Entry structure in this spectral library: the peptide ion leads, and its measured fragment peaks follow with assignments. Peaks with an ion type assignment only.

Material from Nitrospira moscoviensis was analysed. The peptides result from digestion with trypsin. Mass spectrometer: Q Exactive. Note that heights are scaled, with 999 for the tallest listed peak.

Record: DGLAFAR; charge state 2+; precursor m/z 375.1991
86.097	999	imm(L/I)
88.040	67	a1
120.080	85	imm(F)
175.118	219	y1
219.112	67	internal-AF
229.128	50	y2-NH3
246.153	70	y2
393.221	132	y3
464.259	351	y4
Est. probability: 0.90

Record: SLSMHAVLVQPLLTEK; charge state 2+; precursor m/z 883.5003
129.103	809	y1-H2O
130.087	310	y1-NH3
147.113	453	y1
173.129	405	a2
183.150	342	internal-PL-CO
201.124	334	b2
209.104	344	internal-HA
211.145	332	internal-PL
258.145	230	y2-H2O
270.145	336	b3-H2O
276.155	196	y2
288.156	331	b3
308.173	179	internal-HAV
377.204	738	y3
490.290	340	y4
528.260	423	a5
556.256	374	b5
599.299	251	a6
627.293	791	b6
700.426	999	y6
726.362	569	b7
811.458	424	y7-NH3
839.446	499	b8
927.553	208	y8
938.520	352	b9
1040.635	222	y9
1066.573	368	b10
1139.712	283	y10
1210.746	267	y11
Est. probability: 0.99

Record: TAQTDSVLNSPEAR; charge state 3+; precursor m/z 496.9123
145.096	758	a2
173.092	386	b2
175.118	637	y1
236.628	346	y4^2
246.155	742	y2
301.149	140	b3
375.195	209	y3
455.225	206	y4-NH3
472.249	999	y4
559.279	581	y5
586.244	143	b6-H2O
655.309	304	y6-H2O
656.302	342	y6-NH3
673.323	938	y6
769.379	226	y7-NH3
786.410	360	y7
Est. probability: 0.99

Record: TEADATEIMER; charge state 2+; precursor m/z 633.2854
102.055	102	imm(E)
159.076	93	internal-AD-CO
173.092	73	internal-AT
175.118	364	y1
187.071	73	internal-AD
203.102	999	a2
213.087	65	b2-H2O
231.096	859	b2
399.149	76	b4-H2O
435.199	87	y3
548.277	142	y4
677.324	119	y5
778.365	227	y6
849.413	316	y7
964.437	335	y8
1035.466	532	y9
Est. probability: 0.99

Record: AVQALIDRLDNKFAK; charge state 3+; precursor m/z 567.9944
120.081	423	imm(F)
129.103	858	y1-H2O
130.087	280	y1-NH3
143.118	999	a2
147.113	398	y1
171.113	351	b2
200.103	82	internal-QA
201.124	105	y2-NH3
218.150	287	y2
228.135	85	internal-VQ
299.172	109	b3
365.219	155	y3
610.343	109	y10^2
666.888	94	y11^2
702.410	133	y12^2
757.922	115	y13-NH3^2
Est. probability: 0.99